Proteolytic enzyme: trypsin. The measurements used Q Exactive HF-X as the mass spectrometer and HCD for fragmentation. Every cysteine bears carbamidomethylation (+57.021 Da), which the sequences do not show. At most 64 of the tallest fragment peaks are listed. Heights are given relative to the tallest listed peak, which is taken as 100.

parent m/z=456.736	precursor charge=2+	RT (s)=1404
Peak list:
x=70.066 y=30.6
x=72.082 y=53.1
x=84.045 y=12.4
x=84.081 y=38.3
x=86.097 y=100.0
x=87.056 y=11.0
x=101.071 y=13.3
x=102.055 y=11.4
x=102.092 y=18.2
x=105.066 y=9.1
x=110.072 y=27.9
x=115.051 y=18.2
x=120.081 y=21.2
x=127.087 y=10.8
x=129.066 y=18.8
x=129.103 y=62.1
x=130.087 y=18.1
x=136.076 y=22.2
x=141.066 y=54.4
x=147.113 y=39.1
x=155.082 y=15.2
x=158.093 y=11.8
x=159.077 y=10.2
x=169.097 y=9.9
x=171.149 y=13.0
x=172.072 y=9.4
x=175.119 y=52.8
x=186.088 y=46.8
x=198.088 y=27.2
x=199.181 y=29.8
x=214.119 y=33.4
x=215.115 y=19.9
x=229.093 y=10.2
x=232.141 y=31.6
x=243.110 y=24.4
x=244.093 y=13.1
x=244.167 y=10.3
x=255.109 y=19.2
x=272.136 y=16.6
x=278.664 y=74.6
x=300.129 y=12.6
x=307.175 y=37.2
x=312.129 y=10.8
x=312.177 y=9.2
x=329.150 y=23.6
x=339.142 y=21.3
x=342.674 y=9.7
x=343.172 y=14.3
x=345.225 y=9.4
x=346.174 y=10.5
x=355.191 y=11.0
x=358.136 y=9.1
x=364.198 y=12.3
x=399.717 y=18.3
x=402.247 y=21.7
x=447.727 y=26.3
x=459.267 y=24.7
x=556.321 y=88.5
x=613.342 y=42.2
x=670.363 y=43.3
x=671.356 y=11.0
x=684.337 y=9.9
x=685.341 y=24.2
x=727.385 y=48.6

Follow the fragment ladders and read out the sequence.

Converting the precursor at m/z 456.736 (2+) to neutral mass gives 911.457 Da.

y ladder, starting at 19.018 for water plus a proton, read from the C-terminus:
y1 175.119: +156.101 = R
y2 232.141: +57.022 = G
y3 345.225: +113.084 = L/I
y4 402.247: +57.022 = G
y5 459.267: +57.020 = G
y6 556.321: +97.054 = P
y7 613.342: +57.021 = G
y8 670.363: +57.021 = G
y9 727.385: +57.022 = G
Remaining mass between the last y ion and MH+: 185.08 = possibly A + N, or G + Q

b series (read from the N-terminus; start 1.007, a proton):
b ion 115.051: +114.044 = tentatively N, or G + G
b ion 186.088: +71.037 = A
b ion 243.110: +57.022 = G
b ion 300.129: +57.019 = G

These singly charged ions give only part of the sequence: (114.044 Da)AGGGPGGLGR. L stands for leucine or isoleucine, which have the same mass.

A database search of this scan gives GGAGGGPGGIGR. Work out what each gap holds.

The gap of 114.044 is GG, calculated 114.043.
Peptide mass: 911.457 Da (calculated).

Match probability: 99%
Fragment matches: [(175.12, "y1"), (232.14, "y2"), (345.23, "y3"), (402.25, "y4"), (459.27, "y5"), (556.32, "y6"), (278.66, "y6++"), (613.34, "y7"), (307.18, "y7++"), (670.36, "y8"), (727.39, "y9"), (364.20, "y9++"), (399.72, "y10++"), (115.05, "b2"), (186.09, "b3"), (243.11, "b4"), (300.13, "b5"), (215.12, "y2-NH3"), (339.14, "b6-H2O"), (87.06, "a2"), (158.09, "a3"), (272.14, "a5"), (447.73, "parent-H2O++"), (101.07, "int GA-CO"), (127.09, "int GP-CO"), (129.07, "int GA"), (155.08, "int GP"), (172.07, "int GGG"), (70.07, "immonium P"), (86.10, "immonium L/I")]